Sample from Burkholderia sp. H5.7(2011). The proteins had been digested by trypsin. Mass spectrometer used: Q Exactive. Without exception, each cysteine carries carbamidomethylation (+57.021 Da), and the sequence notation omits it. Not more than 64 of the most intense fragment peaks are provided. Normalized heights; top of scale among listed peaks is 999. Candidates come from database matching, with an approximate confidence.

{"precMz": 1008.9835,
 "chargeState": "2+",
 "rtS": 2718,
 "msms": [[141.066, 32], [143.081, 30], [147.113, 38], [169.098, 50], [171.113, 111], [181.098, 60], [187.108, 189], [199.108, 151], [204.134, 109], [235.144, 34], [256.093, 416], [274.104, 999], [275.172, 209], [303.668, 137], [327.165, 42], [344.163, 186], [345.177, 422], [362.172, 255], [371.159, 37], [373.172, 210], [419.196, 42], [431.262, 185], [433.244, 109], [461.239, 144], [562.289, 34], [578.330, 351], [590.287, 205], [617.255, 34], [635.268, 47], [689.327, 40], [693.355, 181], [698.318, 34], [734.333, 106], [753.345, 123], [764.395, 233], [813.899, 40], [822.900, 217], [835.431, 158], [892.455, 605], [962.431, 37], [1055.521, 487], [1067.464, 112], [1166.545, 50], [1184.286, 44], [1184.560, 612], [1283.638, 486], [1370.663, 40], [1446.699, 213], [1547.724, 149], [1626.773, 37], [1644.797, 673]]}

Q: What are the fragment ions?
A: 141.066 b_2-H2O | 143.081 int(AA) | 147.113 y_1 | 171.113 int(VA) | 181.098 int(PT-H2O) | 187.108 y_2-NH3 | 199.108 int(PT) | 204.134 y_2 | 256.093 b_3-H2O | 274.104 b_3 | 275.172 y_3 | 344.163 int(PTY-H2O) | 345.177 a_4 | 362.172 int(PTY) | 373.172 b_4 | 419.196 int(DFGV) | 431.262 y_5 | 461.239 int(VPTY) | 578.330 y_6 | 590.287 int(PTYVE) | 693.355 y_7 | 734.333 b_7 | 753.345 int(PTYVEY) | 764.395 y_8 | 813.899 y_16-H2O²⁺ | 822.900 y_16²⁺ | 835.431 y_9 | 892.455 y_10 | 1055.521 y_11 | 1166.545 y_12-H2O | 1184.560 y_12 | 1283.638 y_13 | 1446.699 y_14 | 1547.724 y_15 | 1626.773 y_16-H2O | 1644.797 y_16

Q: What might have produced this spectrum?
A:
* ASDVPTYVEYGAADFGVAGK [near certain]

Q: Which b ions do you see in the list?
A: b3, b4 and b7.

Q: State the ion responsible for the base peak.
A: The m/z 274.104 peak is b_3, meaning the first 3 residues (ASD), charge 1+.

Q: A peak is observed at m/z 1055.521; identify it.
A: The ion y_11 accounts for m/z 1055.521: the last 11 residues (YGAADFGVAGK), charge 1+.

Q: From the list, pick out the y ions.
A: y1, y2, y3, y5, y6, y7, y8, y9, y10, y11, y12, y13, y14, y15 and y16.